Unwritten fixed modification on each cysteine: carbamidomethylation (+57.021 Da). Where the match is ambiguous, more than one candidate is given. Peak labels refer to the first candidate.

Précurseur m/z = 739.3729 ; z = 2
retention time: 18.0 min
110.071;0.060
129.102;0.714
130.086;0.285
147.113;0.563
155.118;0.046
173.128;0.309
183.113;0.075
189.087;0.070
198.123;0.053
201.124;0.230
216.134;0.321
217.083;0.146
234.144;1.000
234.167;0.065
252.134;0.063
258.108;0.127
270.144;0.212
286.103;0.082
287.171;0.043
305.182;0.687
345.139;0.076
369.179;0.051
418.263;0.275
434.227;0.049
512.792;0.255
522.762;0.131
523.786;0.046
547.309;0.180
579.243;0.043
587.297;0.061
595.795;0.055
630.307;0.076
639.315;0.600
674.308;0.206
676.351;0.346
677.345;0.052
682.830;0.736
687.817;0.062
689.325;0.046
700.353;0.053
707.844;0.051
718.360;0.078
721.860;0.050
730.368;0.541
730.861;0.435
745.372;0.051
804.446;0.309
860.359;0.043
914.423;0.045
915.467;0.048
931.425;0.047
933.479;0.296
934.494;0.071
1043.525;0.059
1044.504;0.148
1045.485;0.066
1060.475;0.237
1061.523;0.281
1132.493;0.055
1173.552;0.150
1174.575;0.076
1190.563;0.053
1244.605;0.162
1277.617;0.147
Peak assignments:
147.113  y_1 +K
234.144  y_2 +S
305.182  y_3 +A
418.263  y_4 +I
547.309  y_5 +E
676.351  y_6 +E
804.446  y_7 +K
933.479  y_8 +E
595.795  y_10^2 +EQ
1277.617  y_11 +S
639.315  y_11^2
682.830  y_12^2 +S
201.124  b_2 +LS
674.308  b_6
931.425  b_8 +KE
1060.475  b_9 +E
1173.552  b_10 +I
1244.605  b_11 +A
129.102  y_1-H2O
130.086  y_1-NH3
216.134  y_2-H2O
287.171  y_3-H2O
915.467  y_8-H2O
1043.525  y_9-H2O
1044.504  y_9-NH3
522.762  y_9-NH3^2
630.307  y_11-H2O^2
183.113  b_2-H2O
270.144  b_3-H2O
914.423  b_8-NH3
173.128  a_2
730.368  precursor-H2O^2
730.861  precursor-NH3^2
189.087  internal SE-CO
217.083  internal SE
258.108  internal EQ
345.139  internal SEQ
Assignment: LSSEQEKEEIASK
Posterior probability: 99%
Other contenders: n/a
Modified residues: none | Precursor error: +0.3 ppm | Matched intensity: 84% | Protein: Kinesin-like protein KIF20B (KIF20B, Q96Q89) | Taxon: Homo sapiens | Order taken from the database: E4-Q5

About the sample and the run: Organism of origin: Homo sapiens. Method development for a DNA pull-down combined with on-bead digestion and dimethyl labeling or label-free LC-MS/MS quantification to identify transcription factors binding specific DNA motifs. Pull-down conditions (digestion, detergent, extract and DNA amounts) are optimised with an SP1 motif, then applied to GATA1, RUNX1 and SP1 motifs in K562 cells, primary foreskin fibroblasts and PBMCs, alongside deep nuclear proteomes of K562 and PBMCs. Sample conditions: method: label-free. The peptides come from proteins digested with trypsin. Fragmentation | HCD.